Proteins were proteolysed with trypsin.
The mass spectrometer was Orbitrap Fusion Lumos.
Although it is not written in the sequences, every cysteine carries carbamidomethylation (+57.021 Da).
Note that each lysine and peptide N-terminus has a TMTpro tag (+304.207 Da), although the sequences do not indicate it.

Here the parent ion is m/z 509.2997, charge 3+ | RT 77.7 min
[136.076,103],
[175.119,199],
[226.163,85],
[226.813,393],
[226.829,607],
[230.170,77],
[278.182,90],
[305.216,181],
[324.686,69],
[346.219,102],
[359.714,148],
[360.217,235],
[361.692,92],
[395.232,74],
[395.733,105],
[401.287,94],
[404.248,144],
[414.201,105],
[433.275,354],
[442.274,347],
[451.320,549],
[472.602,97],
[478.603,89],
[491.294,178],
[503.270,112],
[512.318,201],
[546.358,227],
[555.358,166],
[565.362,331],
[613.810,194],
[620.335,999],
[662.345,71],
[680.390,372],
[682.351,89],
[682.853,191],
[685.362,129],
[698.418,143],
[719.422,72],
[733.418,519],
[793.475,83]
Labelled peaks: 451.320 (y1) | 226.163 (y1++) | 565.362 (y3) | 680.390 (y4) | 793.475 (y5) | 491.294 (b1) | 620.335 (b2) | 733.418 (b3) | 305.216 (whole tag)
Call: WEILDGGK
Chance of being right: 99%
Alternative assignments: none
PTMs: only the fixed ones
Formula: C58[13C]14H114N12[15N]4O19
Calculated mass: 1524.8797 Da
Matched intensity: 39%
Measured neutral mass: 1524.877 Da
Order not shown by the fragments: none